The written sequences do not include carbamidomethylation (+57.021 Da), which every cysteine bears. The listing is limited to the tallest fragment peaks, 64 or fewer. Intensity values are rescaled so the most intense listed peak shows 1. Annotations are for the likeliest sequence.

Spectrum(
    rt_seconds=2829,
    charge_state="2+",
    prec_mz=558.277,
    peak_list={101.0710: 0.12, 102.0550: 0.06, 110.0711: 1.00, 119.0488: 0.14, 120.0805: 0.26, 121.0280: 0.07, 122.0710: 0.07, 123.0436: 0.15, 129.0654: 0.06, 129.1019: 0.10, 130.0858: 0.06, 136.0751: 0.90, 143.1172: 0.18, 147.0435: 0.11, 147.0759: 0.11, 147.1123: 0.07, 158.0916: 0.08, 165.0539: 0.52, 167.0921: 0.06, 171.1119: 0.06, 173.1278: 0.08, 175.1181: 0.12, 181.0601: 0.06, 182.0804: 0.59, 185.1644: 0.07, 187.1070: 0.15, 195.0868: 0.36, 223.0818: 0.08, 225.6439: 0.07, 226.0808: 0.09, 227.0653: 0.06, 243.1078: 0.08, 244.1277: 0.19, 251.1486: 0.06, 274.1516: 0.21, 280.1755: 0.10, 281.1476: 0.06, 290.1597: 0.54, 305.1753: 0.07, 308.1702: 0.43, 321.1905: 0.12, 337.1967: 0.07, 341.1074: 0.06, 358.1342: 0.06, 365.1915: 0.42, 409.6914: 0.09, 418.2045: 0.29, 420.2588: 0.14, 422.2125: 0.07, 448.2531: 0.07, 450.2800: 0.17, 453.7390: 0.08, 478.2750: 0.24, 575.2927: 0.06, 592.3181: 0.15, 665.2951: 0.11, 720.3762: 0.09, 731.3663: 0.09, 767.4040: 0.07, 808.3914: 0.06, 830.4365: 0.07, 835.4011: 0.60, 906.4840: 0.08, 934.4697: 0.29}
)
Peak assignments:
y1: 182.08
y2: 281.15
b2: 171.11
b3: 308.17
b4: 365.19
b5: 478.28
b6: 592.32
b7: 720.38
b8: 835.40
b8(2+): 418.20
b9: 934.47
b3-H2O: 290.16
b6-NH3: 575.29
b8-NH3(2+): 409.69
a2: 143.12
a3: 280.18
a4: 337.20
a5: 450.28
int HG-CO: 167.09
int HG: 195.09
int NQ: 243.11
int LH: 251.15
int NQD: 358.13
int HGIN: 422.21
immonium Q: 101.07
immonium H: 110.07
immonium Y: 136.08
Interpretation: GLHGINQDVY (0.99)
PTMs: none
Monoisotopic mass: 1114.5407 Da
Intensity explained: 64%
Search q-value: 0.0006
Source protein: L-lactate dehydrogenase (Bma-ldh-1, A0A0I9N7Y1)
Residues: 298-307
Species: Brugia malayi
Precursor neutral mass: 1114.539 Da
Peptide ends: one end was not made by the enzyme
Order not shown by the fragments: G1-L2

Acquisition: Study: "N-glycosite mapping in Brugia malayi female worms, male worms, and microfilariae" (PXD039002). Organism of origin: Brugia malayi. The sample: material: microfilariae; time: microfilariae; treatment: PNGase F deglycosylation in 18O water; extract: total tryptic peptides (no enrichment). Protein digestion was performed with trypsin. MS2 spectra: HCD, acquired on Q Exactive.